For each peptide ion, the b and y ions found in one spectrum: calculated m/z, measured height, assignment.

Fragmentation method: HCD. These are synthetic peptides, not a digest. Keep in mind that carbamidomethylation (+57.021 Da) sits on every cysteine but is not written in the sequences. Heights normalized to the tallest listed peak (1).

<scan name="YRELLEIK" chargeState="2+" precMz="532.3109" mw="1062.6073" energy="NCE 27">
<peak_mz>147.113 260.197 320.172 338.195 389.239 402.716 449.214 502.324 562.298 615.408 675.382 744.450 804.425 917.509</peak_mz>
<I>0.43 0.85 0.02 0.01 0.03 0.07 0.02 0.02 0.04 0.01 0.11 0.02 1.00 0.30</I>
<annotation>"y1" "y2" "b2" "b5(2+)" "y3" "b6(2+)" "b3" "y4" "b4" "y5" "b5" "y6" "b6" "b7"</annotation>
</scan>

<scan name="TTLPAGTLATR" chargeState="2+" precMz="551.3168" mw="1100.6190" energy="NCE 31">
<peak_mz>203.103 347.204 393.727 450.269 460.288 561.336 618.357 689.394 786.447 899.531</peak_mz>
<I>0.13 0.02 0.64 0.10 0.03 0.02 0.18 0.18 1.00 0.08</I>
<annotation>"b2" "y3" "y8(2+)" "y9(2+)" "y4" "y5" "y6" "y7" "y8" "y9"</annotation>
</scan>

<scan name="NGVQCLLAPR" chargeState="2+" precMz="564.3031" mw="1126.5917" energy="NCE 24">
<peak_mz>172.072 175.119 271.140 272.172 343.209 399.199 429.237 456.293 478.771 507.282 559.229 569.377 672.313 729.408 785.397 856.435 857.466 956.535 1013.556</peak_mz>
<I>0.22 0.02 0.59 0.45 0.61 0.08 0.17 0.23 0.09 0.02 0.03 0.15 0.06 0.44 0.10 0.07 1.00 0.05 0.02</I>
<annotation>"b2" "y1" "b3" "y2" "y3" "b4" "y7(2+)" "y4" "y8(2+)" "y9(2+)" "b5" "y5" "b6" "y6" "b7" "b8" "y7" "y8" "y9"</annotation>
</scan>

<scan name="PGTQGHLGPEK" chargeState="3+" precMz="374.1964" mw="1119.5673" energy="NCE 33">
<peak_mz>147.113 155.081 256.129 289.638 340.690 346.180 369.201 373.208 374.690 384.188 430.230 433.230 441.209 483.754 487.738 512.265 543.314 578.268 680.373 691.352 737.394 748.374 865.453</peak_mz>
<I>0.50 0.44 0.14 0.34 0.09 0.11 0.08 0.35 0.29 0.04 1.00 0.04 0.10 0.10 0.02 0.09 0.44 0.47 0.13 0.05 0.40 0.12 0.09</I>
<annotation>"y1" "b2" "b3" "b6(2+)" "y6(2+)" "b7(2+)" "y7(2+)" "y3" "b8(2+)" "b4" "y4" "y8(2+)" "b5" "y9(2+)" "b10(2+)" "y10(2+)" "y5" "b6" "y6" "b7" "y7" "b8" "y8"</annotation>
</scan>

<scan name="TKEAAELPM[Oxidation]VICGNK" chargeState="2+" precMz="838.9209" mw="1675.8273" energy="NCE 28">
<peak_mz>147.113 230.150 261.156 318.177 359.193 430.230 478.208 501.267 591.292 630.309 690.360 743.393 788.397 837.396 934.448 987.482 1047.533 1086.550 1176.575 1199.634 1247.612 1318.649 1447.692</peak_mz>
<I>0.10 0.31 0.03 0.09 0.22 0.15 0.28 0.14 0.12 0.21 0.07 0.48 0.09 0.02 1.00 0.02 0.25 0.07 0.21 0.10 0.21 0.19 0.28</I>
<annotation>"y1" "b2" "y2" "y3" "b3" "b4" "y4" "b5" "y5" "b6" "y6" "b7" "y14(2+)" "y7" "y8" "b9" "y9" "b10" "y10" "b11" "y11" "y12" "y13"</annotation>
</scan>

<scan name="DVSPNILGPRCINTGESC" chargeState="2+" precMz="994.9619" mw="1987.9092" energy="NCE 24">
<peak_mz>179.048 215.103 266.081 302.135 395.123 452.145 513.230 553.192 626.314 667.235 739.398 769.393 780.319 796.420 797.904 844.398 862.425 887.914 905.941 937.448 940.350 1049.574 1193.504 1209.604 1250.525 1322.688 1363.609 1436.731 1476.693 1537.779 1590.736 1594.801 1687.789 1723.843 1774.821 1810.875</peak_mz>
<I>0.14 0.07 0.41 0.07 0.04 0.11 0.05 0.15 0.24 0.13 0.23 0.03 0.01 0.07 0.02 1.00 0.17 0.50 0.12 0.02 0.01 0.03 0.16 0.02 0.53 0.12 0.28 0.11 0.03 0.09 0.01 0.04 0.04 0.10 0.02 0.02</I>
<annotation>"y1" "b2" "y2" "b3" "y3" "y4" "b5" "y5" "b6" "y6" "b7" "b14(2+)" "y7" "b8" "b15(2+)" "y15(2+)" "b16(2+)" "y16(2+)" "b17(2+)" "y17(2+)" "y8" "b10" "y10" "b11" "y11" "b12" "y12" "b13" "y13" "b14" "y14" "b15" "y15" "b16" "y16" "b17"</annotation>
</scan>

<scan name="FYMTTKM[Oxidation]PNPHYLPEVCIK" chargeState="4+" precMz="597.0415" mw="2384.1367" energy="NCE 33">
<peak_mz>147.113 260.197 311.139 373.199 420.228 511.273 519.296 579.802 581.297 614.980 628.329 648.339 648.662 682.810 692.342 733.877 745.391 746.697 772.370 807.394 858.475 869.410 921.966 972.490 1021.539 1158.598 1255.650 1466.746</peak_mz>
<I>0.24 0.17 0.37 0.24 0.23 0.02 0.24 0.10 0.10 0.06 0.21 0.11 0.12 0.07 0.26 0.23 1.00 0.07 0.03 0.14 0.28 0.03 0.06 0.08 0.28 0.03 0.08 0.02</I>
<annotation>"y1" "y2" "b2" "y6(2+)" "y3" "y8(2+)" "y4" "y9(2+)" "y14(3+)" "y15(3+)" "y10(2+)" "y5" "y16(3+)" "b11(2+)" "y17(3+)" "y12(2+)" "y6" "y18(3+)" "b6" "y13(2+)" "y7" "b14(2+)" "y15(2+)" "y16(2+)" "y8" "y9" "y10" "y12"</annotation>
</scan>

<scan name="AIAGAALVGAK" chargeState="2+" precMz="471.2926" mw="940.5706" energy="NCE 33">
<peak_mz>147.113 185.128 218.150 256.166 275.171 313.187 315.203 374.240 384.224 487.324 558.361 629.398 686.420 757.457</peak_mz>
<I>0.02 0.60 0.02 0.07 0.20 0.07 0.01 0.16 0.10 0.08 0.12 0.08 0.35 1.00</I>
<annotation>"y1" "b2" "y2" "b3" "y3" "b4" "y7(2+)" "y4" "b5" "y5" "y6" "y7" "y8" "y9"</annotation>
</scan>

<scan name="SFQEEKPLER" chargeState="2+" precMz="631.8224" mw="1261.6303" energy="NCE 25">
<peak_mz>175.119 235.108 304.162 363.166 417.246 450.743 492.209 514.298 514.772 588.306 621.251 642.393 749.346 771.436 900.479 959.483 1028.537 1088.526</peak_mz>
<I>0.24 0.25 0.03 0.25 0.03 0.03 0.21 0.94 1.00 0.27 0.25 0.57 0.04 0.44 0.60 0.02 0.27 0.10</I>
<annotation>"y1" "b2" "y2" "b3" "y3" "y7(2+)" "b4" "y4" "y8(2+)" "y9(2+)" "b5" "y5" "b6" "y6" "y7" "b8" "y8" "b9"</annotation>
</scan>

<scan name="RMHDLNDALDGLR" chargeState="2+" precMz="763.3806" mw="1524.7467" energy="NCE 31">
<peak_mz>175.119 345.224 425.208 441.698 477.217 540.235 573.336 591.272 619.783 644.373 685.330 767.362 882.389 986.527 1066.510 1101.553 1181.537 1238.558 1351.642 1369.653</peak_mz>
<I>0.29 1.00 0.05 0.08 0.07 0.42 0.04 0.08 0.11 0.49 0.05 0.06 0.47 0.35 0.07 0.06 0.71 0.12 0.07 0.05</I>
<annotation>"y1" "y3" "b3" "b7(2+)" "b8(2+)" "b4" "y5" "b10(2+)" "b11(2+)" "y6" "y12(2+)" "b6" "b7" "y9" "b9" "y10" "b10" "b11" "b12" "y12"</annotation>
</scan>

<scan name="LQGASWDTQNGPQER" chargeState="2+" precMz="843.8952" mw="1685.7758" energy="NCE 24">
<peak_mz>175.119 242.150 299.171 304.162 370.208 432.220 457.241 529.273 586.294 615.779 643.320 659.295 694.813 700.337 723.324 758.347 787.353 828.396 859.394 929.444 987.453 1044.470 1101.496 1158.517 1230.550 1317.582 1383.629 1388.619 1445.640 1512.671</peak_mz>
<I>0.20 0.82 0.35 0.12 0.40 0.03 0.13 0.36 0.68 0.06 0.11 0.06 0.03 0.57 0.52 0.24 0.33 0.30 0.07 0.55 0.12 0.81 0.16 0.09 0.58 0.82 0.03 0.12 1.00 0.06</I>
<annotation>"y1" "b2" "b3" "y2" "b4" "y3" "b5" "y4" "y5" "y10(2+)" "b6" "y11(2+)" "y12(2+)" "y6" "y13(2+)" "b7" "y14(2+)" "y7" "b8" "y8" "b9" "y9" "b10" "b11" "y10" "y11" "b13" "y12" "y13" "b14"</annotation>
</scan>

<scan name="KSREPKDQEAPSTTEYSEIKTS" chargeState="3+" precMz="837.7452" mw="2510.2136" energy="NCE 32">
<peak_mz>207.098 335.193 363.716 372.235 421.230 448.277 485.259 501.278 549.781 585.299 598.331 633.826 664.351 671.822 677.341 707.341 726.426 727.865 778.389 827.415 841.453 842.910 924.442 956.457 957.452 967.958 969.511 1032.479 1057.505 1089.021 1098.554 1153.069 1158.552 1169.591 1245.584 1342.637</peak_mz>
<I>0.12 0.41 0.04 0.05 0.07 0.10 0.12 0.15 0.28 1.00 0.06 0.10 0.07 0.11 0.06 0.01 0.09 0.07 0.10 0.07 0.20 0.27 0.10 0.02 0.02 0.09 0.04 0.36 0.04 0.25 0.09 0.04 0.04 0.17 0.04 0.11</I>
<annotation>"y2" "y3" "b6(2+)" "b3" "b7(2+)" "y4" "b8(2+)" "b4" "b9(2+)" "b10(2+)" "b5" "b11(2+)" "y6" "y12(2+)" "b12(2+)" "y13(2+)" "b6" "b13(2+)" "b14(2+)" "y7" "b7" "b15(2+)" "b16(2+)" "y8" "y17(2+)" "b17(2+)" "b8" "b18(2+)" "y9" "b19(2+)" "b9" "b20(2+)" "y10" "b10" "y11" "y12"</annotation>
</scan>

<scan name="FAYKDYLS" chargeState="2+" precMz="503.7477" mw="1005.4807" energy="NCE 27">
<peak_mz>106.050 219.113 219.134 382.176 394.684 451.226 510.271 625.319 788.383 859.420 901.445</peak_mz>
<I>0.28 0.29 0.06 0.02 0.05 0.02 0.02 0.13 1.00 0.16 0.23</I>
<annotation>"y1" "b2" "y2" "b3" "b6(2+)" "b7(2+)" "b4" "y5" "y6" "y7" "b7"</annotation>
</scan>

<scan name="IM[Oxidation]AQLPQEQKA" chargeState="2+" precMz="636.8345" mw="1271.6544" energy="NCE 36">
<peak_mz>218.150 261.127 332.164 346.208 350.685 460.222 475.251 573.307 603.310 700.362 813.446 941.505 1012.542 1159.578</peak_mz>
<I>0.17 0.42 0.20 0.09 0.02 0.26 0.13 0.07 0.05 1.00 0.24 0.04 0.24 0.03</I>
<annotation>"y2" "b2" "b3" "y3" "y6(2+)" "b4" "y4" "b5" "y5" "y6" "y7" "y8" "y9" "y10"</annotation>
</scan>